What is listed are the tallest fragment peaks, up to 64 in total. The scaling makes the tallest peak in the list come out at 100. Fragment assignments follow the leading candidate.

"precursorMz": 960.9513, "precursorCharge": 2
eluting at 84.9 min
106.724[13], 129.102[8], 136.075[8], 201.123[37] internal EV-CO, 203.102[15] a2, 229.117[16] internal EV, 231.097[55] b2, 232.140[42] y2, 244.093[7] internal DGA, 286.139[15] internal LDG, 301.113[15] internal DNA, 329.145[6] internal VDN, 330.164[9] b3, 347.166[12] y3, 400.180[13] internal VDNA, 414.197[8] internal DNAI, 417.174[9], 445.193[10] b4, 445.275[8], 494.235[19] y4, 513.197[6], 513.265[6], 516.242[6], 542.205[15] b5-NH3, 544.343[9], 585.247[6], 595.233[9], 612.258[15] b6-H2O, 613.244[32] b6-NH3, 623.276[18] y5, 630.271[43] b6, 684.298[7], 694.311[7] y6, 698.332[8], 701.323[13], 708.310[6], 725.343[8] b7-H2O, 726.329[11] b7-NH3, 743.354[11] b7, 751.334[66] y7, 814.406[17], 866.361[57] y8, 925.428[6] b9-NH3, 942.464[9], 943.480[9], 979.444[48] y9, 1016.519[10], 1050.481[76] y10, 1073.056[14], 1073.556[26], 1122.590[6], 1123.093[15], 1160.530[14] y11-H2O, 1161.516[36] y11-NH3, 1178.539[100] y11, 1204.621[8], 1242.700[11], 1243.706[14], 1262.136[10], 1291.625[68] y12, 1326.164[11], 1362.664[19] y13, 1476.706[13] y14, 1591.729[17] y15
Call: TEVDNAIQALDGAEFDGR
Probability correct: 0.99
Modifications: none; Precursor error: +1.0 ppm; Matched intensity: 77%; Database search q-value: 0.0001; Organism: Marchantia polymorpha; Observed mass: 1919.888 Da; Order not fixed by the main ion series: T1-E2, G17-R18

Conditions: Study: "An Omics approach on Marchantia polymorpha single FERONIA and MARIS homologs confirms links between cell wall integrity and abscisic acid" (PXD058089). The sample comes from Marchantia polymorpha. Recorded for this sample: run type: fraction series; material: thallus with rhizoids; pooled conditions: Tak-1, Tak-2, Mpfer-1, Mpmri-1; extract: strong cation exchange fractionation; fraction: SCX fraction 6. Protein digestion was performed with trypsin. How were the spectra acquired? On Q Exactive Plus, using HCD.